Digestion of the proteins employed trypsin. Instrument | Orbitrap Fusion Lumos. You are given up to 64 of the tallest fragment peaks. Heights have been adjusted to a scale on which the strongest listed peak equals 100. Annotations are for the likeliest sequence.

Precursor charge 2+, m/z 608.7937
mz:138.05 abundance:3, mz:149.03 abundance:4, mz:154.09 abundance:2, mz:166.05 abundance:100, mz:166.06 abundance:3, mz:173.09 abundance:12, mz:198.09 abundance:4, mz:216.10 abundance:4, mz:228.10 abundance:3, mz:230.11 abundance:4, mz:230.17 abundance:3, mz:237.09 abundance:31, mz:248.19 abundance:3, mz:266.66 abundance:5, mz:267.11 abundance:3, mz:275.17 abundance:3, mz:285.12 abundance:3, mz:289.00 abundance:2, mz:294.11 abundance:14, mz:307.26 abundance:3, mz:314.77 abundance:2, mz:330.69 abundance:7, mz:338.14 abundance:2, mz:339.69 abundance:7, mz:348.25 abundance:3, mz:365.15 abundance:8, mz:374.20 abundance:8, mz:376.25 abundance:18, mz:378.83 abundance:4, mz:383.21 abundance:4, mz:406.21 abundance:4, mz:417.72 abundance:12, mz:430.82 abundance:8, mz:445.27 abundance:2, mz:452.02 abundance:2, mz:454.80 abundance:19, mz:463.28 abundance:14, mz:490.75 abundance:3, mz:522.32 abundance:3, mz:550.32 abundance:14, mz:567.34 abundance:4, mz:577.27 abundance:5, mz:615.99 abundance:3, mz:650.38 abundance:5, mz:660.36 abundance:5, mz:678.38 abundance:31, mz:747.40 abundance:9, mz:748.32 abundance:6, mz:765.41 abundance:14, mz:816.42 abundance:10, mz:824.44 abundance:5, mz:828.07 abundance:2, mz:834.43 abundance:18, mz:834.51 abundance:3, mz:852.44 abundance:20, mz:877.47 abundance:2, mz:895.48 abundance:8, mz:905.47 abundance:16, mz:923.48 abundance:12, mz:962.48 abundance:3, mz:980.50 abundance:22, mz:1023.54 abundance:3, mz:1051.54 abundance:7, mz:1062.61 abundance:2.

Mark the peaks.
166.05,y1
237.09,y2
294.11,y3
365.15,y4
376.25,b1
463.28,b2
550.32,b3
678.38,b4
765.41,b5
852.44,b6
923.48,b7
980.50,b8
1051.54,b9
173.09,y2-64
230.11,y3-64
445.27,b2-18
660.36,b4-18
747.40,b5-18
834.43,b6-18
905.47,b7-18
962.48,b8-18
348.25,a1
522.32,a3
650.38,a4
824.44,a6
895.48,a7
1023.54,a9
198.09,int SQ-18
216.10,int SQ

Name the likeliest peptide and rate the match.
[+304.2071]-ASSQSSAGAM[+15.9949]
Certainty: 99%

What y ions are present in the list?
y1, y2, y3 and y4.

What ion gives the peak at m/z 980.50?
For m/z 980.50, the assignment is b8: the first 8 residues (ASSQSSAG), charge 1+.

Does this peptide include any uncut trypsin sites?
Zero missed sites.